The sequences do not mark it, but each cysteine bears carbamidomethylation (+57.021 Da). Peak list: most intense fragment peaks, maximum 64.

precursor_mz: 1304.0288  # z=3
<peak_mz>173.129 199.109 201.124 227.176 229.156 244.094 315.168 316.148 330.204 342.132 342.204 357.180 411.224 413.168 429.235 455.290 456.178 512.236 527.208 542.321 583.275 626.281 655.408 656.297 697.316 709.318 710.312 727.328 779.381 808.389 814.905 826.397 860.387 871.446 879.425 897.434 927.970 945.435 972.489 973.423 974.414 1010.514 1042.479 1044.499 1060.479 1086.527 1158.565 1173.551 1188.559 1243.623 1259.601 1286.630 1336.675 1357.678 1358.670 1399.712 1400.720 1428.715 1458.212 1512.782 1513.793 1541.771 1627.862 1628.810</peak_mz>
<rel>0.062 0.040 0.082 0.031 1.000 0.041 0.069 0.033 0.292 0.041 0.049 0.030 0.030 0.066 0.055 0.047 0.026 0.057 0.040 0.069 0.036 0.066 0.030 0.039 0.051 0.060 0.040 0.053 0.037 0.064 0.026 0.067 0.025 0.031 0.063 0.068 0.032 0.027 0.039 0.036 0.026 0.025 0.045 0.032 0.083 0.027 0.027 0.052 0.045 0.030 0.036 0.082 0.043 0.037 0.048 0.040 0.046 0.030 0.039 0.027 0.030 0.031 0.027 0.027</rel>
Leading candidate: SINPDEAVAYGAAVQAAILSGDKSENVQDLLLLDVTPL - 90%
Modifications: none
Mass error: +9.9 ppm
Bond coverage: 13 of 37
Protein match: Heat shock cognate 71 kDa protein (HSPA8, P11142)
Protein positions: 362-399
Precursor neutral mass: 3909.065 Da
Stretches of unproven order: S1-I2, P4-E6, Y10-A12, Q15-A17, I18-N26, V27-V35, P37-L38
Peak annotations: {"173.129": "a(2)", "199.109": "int TP", "201.124": "b(2)", "227.176": "int IL", "229.156": "y(2)", "244.094": "int EN", "315.168": "b(3)", "330.204": "y(3)", "342.132": "int PDE", "342.204": "int DLL", "357.180": "int QDL", "413.168": "int PDEA", "429.235": "int LDVT", "455.290": "int DLLL", "456.178": "int NPDE", "512.236": "int PDEAV", "583.275": "int PDEAVA", "656.297": "b(6)", "709.318": "b(7)-H2O", "727.328": "b(7)", "808.389": "b(8)-H2O", "826.397": "b(8)", "879.425": "b(9)-H2O", "897.434": "b(9)", "1042.479": "b(10)-H2O", "1188.559": "b(12)", "1259.601": "b(13)", "1286.630": "b(26)^2", "1358.670": "b(14)", "1628.810": "b(17)"}

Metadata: The biological source of the sample is Homo sapiens. MS2 fragmentation method: HCD.